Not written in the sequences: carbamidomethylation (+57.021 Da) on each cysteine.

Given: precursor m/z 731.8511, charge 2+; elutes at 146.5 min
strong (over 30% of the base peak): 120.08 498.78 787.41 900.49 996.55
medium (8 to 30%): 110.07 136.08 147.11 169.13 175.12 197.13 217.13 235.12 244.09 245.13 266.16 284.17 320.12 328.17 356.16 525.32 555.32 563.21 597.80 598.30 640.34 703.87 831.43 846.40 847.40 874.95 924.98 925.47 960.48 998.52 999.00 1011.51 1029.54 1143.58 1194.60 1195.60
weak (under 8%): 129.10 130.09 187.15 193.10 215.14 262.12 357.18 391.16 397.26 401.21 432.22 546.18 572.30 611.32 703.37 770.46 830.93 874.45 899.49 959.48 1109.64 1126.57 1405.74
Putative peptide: DGFNELFDQLHK
Estimated confidence: high
Mods: none; Formula: C66H95N17O21; Calculated mass: 1461.6888 Da; Error: -0.8 ppm; Share of listed intensity explained: 40%; Cleavages seen: 9 of 11; Protein match: 7-methylguanosine phosphate-specific 5'-nucleotidase (NT5C3B, Q5ZKF6); Protein's organism: Gallus gallus; Order not fixed by the main ion series: D1-F3
Marked peaks: {"120.08": "immonium F", "787.41": "y6", "900.49": "y7", "284.17": "y2", "640.34": "y5", "1029.54": "y8", "1143.58": "y9", "147.11": "y1", "110.07": "immonium H", "563.21": "b5", "266.16": "y2-H2O", "525.32": "y4", "320.12": "b3", "130.09": "y1-NH3", "391.16": "internal-FNE", "546.18": "b5-NH3", "357.18": "internal-NEL", "129.10": "y1-H2O", "572.30": "y9++", "397.26": "y3"}

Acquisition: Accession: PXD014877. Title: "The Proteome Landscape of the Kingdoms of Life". Sample conditions: organism: Gallus gallus; fraction: high-pH fraction 7. The peptides result from digestion with trypsin. Acquisition: HCD on Q Exactive.